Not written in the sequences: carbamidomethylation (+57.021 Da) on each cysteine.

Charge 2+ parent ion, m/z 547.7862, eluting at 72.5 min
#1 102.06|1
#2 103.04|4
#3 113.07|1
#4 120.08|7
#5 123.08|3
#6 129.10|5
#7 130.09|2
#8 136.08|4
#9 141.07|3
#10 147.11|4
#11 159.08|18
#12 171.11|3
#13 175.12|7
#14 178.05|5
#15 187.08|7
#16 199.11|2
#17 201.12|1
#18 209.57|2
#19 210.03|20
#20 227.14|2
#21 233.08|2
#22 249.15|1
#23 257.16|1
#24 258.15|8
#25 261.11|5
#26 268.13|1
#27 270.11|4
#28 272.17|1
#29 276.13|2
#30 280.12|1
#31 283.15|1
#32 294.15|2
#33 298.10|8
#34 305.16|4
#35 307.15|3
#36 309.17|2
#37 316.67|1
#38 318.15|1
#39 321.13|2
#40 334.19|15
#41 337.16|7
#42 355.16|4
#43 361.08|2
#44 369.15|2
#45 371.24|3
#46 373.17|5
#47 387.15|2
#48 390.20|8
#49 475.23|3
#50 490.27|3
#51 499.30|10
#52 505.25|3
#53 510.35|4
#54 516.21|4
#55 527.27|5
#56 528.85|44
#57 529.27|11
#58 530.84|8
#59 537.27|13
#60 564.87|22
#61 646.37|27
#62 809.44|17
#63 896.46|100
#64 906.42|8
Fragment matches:
m/z 120.08: imm. F
m/z 136.08: imm. Y
m/z 171.11: a2
m/z 175.12: y1
m/z 199.11: b2
m/z 258.15: a3
m/z 268.13: b3-H2O
m/z 272.17: y2
m/z 371.24: y3
m/z 499.30: y4
m/z 646.37: y5
m/z 809.44: y6
m/z 896.46: y7
Best hit: TPSYFQVPR (confidence 99%)
Modifications: none | Mass error: +2.0 ppm | Matched intensity: 39% | Bonds covered: 7 of 8 | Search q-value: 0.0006 | Taxon: Chlamydomonas reinhardtii | Order not fixed by the main ion series: T1-P2

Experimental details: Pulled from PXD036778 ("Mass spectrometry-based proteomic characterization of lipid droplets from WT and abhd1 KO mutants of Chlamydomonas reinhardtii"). In terms of species, the sample is from Chlamydomonas reinhardtii. Lipid droplets were isolated from nitrogen-starved Chlamydomonas reinhardtii wild type and two abhd1 insertional knockout mutants. Label-free proteomics compares the LD protein composition between the mutants and wild type, with three replicates each. The proteins underwent trypsin digestion. Measured on Q Exactive HF.